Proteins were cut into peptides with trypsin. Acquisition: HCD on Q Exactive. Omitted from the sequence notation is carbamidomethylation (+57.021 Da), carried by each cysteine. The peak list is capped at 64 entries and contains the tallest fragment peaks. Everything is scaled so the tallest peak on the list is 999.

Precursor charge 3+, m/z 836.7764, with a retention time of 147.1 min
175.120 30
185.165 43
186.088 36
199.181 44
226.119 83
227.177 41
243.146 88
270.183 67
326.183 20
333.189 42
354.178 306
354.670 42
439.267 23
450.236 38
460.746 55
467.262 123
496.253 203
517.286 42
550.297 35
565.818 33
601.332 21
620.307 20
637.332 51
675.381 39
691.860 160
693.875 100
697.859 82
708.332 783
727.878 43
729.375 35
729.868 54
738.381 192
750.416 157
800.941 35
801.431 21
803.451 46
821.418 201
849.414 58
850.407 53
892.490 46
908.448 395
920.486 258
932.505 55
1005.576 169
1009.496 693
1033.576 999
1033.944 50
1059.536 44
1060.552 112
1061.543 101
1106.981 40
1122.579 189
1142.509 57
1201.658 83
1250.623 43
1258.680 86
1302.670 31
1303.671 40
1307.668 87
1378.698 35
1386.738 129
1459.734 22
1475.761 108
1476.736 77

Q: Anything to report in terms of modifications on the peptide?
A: No, none to report.

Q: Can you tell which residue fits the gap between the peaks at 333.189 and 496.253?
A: The spacing comes out at 163.064. That corresponds to tyrosine (Y), residue mass 163.063.

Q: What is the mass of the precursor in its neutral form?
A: Computed: 2507.307 Da. Method: (m/z − 1.00728) × 3.

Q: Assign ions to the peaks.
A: y1 = 175.120, int GQ = 186.088, a2 = 199.181, int PAG = 226.119, b2 = 227.177, y3 = 333.189, int PAGQ = 354.178, y6++ = 354.670, b8++ = 460.746, int PAGQL = 467.262, y4 = 496.253, b9++ = 517.286, b10++ = 565.818, b11++ = 601.332, b5 = 675.381, b13++ = 693.875, y6 = 708.332, y14-H2O++ = 729.375, y14-NH3++ = 729.868, y14++ = 738.381, b14++ = 750.416, b15++ = 800.941, y7 = 821.418, b17-NH3++ = 892.490, y8 = 908.448, b8 = 920.486, a9 = 1005.576, y9 = 1009.496, b9 = 1033.576, y10 = 1122.579, b11 = 1201.658, b12 = 1258.680, y12 = 1307.668, y13 = 1378.698, b13 = 1386.738, y14 = 1475.761

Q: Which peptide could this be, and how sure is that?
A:
#1 LLRYESSALPAGQLTSLPDYASR, near certain

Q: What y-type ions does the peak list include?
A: y1, y3, y4, y6, y7, y8, y9, y10, y12, y13 and y14.

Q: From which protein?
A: Heat shock protein 75 kDa, mitochondrial (Trap1, Q9CQN1), residues 469 to 491.